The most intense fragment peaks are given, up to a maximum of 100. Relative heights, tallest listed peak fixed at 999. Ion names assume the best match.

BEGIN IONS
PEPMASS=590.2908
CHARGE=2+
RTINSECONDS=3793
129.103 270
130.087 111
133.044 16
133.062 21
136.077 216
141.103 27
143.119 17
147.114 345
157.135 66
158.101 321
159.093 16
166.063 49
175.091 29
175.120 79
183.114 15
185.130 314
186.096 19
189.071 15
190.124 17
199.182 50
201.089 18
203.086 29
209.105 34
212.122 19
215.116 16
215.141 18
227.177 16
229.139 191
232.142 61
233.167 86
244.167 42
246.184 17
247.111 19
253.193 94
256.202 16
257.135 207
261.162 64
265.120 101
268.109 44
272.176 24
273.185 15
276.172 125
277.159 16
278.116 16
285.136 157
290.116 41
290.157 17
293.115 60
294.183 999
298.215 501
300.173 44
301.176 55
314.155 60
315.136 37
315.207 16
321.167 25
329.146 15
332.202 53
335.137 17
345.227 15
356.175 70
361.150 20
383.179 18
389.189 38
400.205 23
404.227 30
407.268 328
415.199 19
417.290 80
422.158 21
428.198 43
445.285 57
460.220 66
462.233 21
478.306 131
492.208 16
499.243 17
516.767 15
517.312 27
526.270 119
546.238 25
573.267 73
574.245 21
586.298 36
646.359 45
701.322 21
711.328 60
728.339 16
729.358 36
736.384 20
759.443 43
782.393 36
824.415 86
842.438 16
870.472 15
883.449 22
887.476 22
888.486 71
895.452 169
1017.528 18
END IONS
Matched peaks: 175.120 = y1, 711.328 = y6, 824.415 = y7, 895.452 = y8, 285.136 = b2, 356.175 = b3, 133.044 = imm(C(cam))
Sequence: FHALSFAC[Carbamidomethyl]AR
P(correct): 90%
Mods: carbamidomethylation on C8; Molecular formula: C53H78N16O13S; Calculated monoisotopic mass: 1178.5655 Da; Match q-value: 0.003

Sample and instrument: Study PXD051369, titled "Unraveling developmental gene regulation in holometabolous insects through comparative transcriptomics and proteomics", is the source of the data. In terms of species, the sample is from Bombyx mori. Sample details: material: whole animal; time: egg, freshly laid (white); stage: egg. Cleaved with trypsin. Precursors were fragmented using HCD; instrument: Orbitrap Exploris 480.